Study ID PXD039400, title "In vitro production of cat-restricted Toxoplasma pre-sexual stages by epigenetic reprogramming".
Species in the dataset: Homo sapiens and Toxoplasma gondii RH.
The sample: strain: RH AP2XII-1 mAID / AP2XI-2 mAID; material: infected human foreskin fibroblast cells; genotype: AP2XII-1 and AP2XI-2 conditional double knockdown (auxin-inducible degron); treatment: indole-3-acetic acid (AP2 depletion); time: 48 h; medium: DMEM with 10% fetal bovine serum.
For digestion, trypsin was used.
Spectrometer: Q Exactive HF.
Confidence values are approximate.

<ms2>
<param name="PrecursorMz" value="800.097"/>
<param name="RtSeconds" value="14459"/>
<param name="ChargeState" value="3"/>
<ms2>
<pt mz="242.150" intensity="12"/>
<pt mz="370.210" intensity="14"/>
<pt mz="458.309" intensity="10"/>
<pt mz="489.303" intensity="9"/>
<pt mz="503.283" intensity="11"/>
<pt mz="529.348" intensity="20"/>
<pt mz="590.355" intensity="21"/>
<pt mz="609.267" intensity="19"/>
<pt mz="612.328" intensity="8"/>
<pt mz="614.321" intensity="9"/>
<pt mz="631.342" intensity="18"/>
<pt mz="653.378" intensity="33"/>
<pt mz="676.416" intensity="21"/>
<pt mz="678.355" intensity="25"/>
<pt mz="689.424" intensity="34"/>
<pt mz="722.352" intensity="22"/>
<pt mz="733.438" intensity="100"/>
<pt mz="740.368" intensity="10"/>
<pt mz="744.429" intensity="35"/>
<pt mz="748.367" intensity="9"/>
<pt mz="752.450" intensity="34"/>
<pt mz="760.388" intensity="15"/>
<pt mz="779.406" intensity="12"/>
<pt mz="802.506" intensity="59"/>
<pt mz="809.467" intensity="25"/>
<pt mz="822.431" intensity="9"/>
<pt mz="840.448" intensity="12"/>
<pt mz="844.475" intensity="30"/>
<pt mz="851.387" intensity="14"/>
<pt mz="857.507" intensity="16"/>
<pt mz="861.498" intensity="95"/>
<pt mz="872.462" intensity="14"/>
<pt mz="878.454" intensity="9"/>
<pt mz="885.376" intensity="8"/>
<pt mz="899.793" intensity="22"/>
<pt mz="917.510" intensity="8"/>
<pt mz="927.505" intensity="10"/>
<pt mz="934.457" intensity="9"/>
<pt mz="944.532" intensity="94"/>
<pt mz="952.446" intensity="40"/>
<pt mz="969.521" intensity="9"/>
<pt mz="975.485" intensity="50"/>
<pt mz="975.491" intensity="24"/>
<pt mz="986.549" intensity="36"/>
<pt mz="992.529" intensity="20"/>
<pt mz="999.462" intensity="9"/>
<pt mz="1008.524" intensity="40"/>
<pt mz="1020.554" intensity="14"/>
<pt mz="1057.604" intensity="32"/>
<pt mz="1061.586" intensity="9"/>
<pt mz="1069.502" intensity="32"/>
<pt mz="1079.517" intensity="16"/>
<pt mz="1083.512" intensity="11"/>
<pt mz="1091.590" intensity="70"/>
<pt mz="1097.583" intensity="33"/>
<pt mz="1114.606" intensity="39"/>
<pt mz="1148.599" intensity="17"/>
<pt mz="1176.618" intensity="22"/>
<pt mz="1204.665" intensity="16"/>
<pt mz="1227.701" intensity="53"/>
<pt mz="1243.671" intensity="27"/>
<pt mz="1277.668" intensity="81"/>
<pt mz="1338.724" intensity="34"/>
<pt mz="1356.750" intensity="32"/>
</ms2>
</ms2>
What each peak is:
733.438 y7
861.498 y8
944.532 y9-64
1277.668 b13
1091.590 b11
1008.524 y9
752.450 b7
653.378 b6
844.475 y8-17
809.467 b8
676.416 y6
529.348 y5
760.388 b15-18(2+)
1020.554 b10
458.309 y4
Candidate peptides:
1. VVGIHFVGPNAGELM[Oxidation]QGFALAVR, probability 0.99
Modifications: oxidation on M15; Chemical formula: C109H172N30O29S; Calculated monoisotopic mass: 2397.2627 Da; Matched intensity: 40%; Bonds covered: 12 of 22; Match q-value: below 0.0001; Taxon: Toxoplasma gondii; Precursor neutral mass: 2397.269 Da